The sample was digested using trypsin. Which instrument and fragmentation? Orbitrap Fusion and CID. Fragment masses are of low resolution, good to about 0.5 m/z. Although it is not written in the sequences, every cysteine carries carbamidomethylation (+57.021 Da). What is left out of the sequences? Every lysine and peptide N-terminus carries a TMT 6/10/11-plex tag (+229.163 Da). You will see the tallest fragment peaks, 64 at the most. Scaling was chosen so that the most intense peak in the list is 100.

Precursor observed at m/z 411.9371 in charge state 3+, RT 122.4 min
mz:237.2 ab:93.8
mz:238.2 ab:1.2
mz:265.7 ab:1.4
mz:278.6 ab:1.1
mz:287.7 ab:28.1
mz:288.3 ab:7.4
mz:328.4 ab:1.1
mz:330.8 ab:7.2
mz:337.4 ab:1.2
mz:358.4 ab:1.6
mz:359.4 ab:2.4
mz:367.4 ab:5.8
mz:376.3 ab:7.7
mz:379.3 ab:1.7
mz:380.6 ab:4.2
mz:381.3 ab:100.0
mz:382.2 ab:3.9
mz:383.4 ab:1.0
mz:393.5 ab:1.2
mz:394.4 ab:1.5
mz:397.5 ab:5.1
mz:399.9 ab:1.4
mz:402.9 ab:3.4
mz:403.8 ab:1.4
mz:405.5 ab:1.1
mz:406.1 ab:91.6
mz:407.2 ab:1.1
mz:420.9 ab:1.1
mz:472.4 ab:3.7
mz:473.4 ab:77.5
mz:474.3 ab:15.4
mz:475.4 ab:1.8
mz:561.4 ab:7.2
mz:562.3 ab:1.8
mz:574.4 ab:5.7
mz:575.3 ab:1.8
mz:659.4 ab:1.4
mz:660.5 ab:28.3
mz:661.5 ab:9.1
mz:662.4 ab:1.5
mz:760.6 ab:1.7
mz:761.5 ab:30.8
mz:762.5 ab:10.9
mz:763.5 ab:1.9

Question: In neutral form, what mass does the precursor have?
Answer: (m/z − 1.00728) × 3 = 1232.789 Da.

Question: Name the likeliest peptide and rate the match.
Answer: {"FALVTPK": "confident"}

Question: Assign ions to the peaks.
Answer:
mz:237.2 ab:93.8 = y2(2+)
mz:238.2 ab:1.2 = unknown
mz:265.7 ab:1.4 = unknown
mz:278.6 ab:1.1 = unknown
mz:287.7 ab:28.1 = y3(2+)
mz:288.3 ab:7.4 = unknown
mz:328.4 ab:1.1 = unknown
mz:330.8 ab:7.2 = b4(2+)
mz:337.4 ab:1.2 = unknown
mz:358.4 ab:1.6 = unknown
mz:359.4 ab:2.4 = unknown
mz:367.4 ab:5.8 = unknown
mz:376.3 ab:7.7 = y1
mz:379.3 ab:1.7 = unknown
mz:380.6 ab:4.2 = unknown
mz:381.3 ab:100.0 = b5(2+)
mz:382.2 ab:3.9 = unknown
mz:383.4 ab:1.0 = unknown
mz:393.5 ab:1.2 = unknown
mz:394.4 ab:1.5 = unknown
mz:397.5 ab:5.1 = unknown
mz:399.9 ab:1.4 = unknown
mz:402.9 ab:3.4 = unknown
mz:403.8 ab:1.4 = unknown
mz:405.5 ab:1.1 = unknown
mz:406.1 ab:91.6 = prec-18(3+)
mz:407.2 ab:1.1 = unknown
mz:420.9 ab:1.1 = unknown
mz:472.4 ab:3.7 = unknown
mz:473.4 ab:77.5 = y2
mz:474.3 ab:15.4 = y2+i
mz:475.4 ab:1.8 = unknown
mz:561.4 ab:7.2 = b3
mz:562.3 ab:1.8 = b3+i
mz:574.4 ab:5.7 = y3
mz:575.3 ab:1.8 = y3+i
mz:659.4 ab:1.4 = unknown
mz:660.5 ab:28.3 = b4
mz:661.5 ab:9.1 = b4+i
mz:662.4 ab:1.5 = unknown
mz:760.6 ab:1.7 = unknown
mz:761.5 ab:30.8 = b5
mz:762.5 ab:10.9 = b5+i
mz:763.5 ab:1.9 = unknown

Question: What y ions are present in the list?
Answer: y1, y2 and y3.

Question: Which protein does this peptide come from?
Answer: E3 SUMO-protein ligase RanBP2 (RANBP2, P49792), residues 1408 to 1414.

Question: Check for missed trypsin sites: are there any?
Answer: No site was missed.